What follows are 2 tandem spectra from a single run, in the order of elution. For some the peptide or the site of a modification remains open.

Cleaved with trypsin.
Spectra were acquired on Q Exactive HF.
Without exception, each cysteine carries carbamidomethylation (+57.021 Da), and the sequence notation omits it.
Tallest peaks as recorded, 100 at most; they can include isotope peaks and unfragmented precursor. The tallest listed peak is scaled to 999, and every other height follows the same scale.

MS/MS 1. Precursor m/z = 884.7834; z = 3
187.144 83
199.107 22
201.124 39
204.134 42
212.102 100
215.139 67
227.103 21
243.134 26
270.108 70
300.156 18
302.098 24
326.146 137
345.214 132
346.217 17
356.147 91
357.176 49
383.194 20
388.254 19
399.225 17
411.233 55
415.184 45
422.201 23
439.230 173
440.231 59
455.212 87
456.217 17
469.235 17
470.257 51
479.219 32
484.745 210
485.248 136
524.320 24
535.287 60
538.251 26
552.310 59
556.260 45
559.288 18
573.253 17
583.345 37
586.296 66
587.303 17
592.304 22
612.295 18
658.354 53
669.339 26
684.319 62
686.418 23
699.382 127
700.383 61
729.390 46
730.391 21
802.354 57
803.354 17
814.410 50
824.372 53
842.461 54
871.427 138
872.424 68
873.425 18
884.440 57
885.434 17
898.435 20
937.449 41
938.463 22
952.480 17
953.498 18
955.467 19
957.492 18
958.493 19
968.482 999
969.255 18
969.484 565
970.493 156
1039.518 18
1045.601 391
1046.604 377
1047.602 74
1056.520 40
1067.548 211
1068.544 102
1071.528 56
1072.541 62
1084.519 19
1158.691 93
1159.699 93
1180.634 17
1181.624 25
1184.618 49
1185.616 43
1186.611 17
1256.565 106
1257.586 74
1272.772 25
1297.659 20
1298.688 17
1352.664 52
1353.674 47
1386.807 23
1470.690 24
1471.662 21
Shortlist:
1. TLPEEVTQGTLEGDIVPGDITFYR picked at isotope +2 (95%)
Peaks accounted for: 187.14 a2; 199.11 internal PE-28; 201.12 internal VT; 215.14 b2; 227.10 internal PE; 243.13 internal LE; 270.11 internal PGD; 300.16 internal LEG; 302.10 internal EGD; 356.15 internal PEE; 383.19 internal PGDI; 415.18 internal LEGD; 455.21 internal PEEV; 456.22 internal PEEV 13C; 484.75 y8^2+; 485.25 y8^2+ 13C; 556.26 internal PEEVT; 586.30 y4; 587.30 y4 13C; 669.34 b6; 684.32 internal PEEVTQ; 699.38 y5; 700.38 y5 13C; 814.41 y6; 871.43 y7; 872.42 y7 13C; 873.43 y7 13C2; 937.45 b9-18; 955.47 b9; 968.48 y8; 969.48 y8 13C; 970.49 y8 13C2; 1056.52 b10; 1067.55 y9; 1068.54 y9 13C; 1180.63 y10; 1470.69 b14

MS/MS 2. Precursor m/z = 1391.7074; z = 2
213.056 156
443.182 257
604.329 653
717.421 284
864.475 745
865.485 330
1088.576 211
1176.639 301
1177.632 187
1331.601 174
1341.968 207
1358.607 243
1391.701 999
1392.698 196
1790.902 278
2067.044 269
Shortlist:
1. DNAAATTAFQN[Deamidated]GDIDVAQIFITDLQK picked at isotope +1 (50%)
2. DNAAATTAFQNGDIDVAQIFITDLQK picked at isotope +2 (10%)
Peaks accounted for (first sequence): 443.18 b5; 604.33 y5; 717.42 y6; 864.48 y7; 865.49 y7 13C; 1088.58 y9-17; 1176.64 y10; 1177.63 y10 13C; 1790.90 y16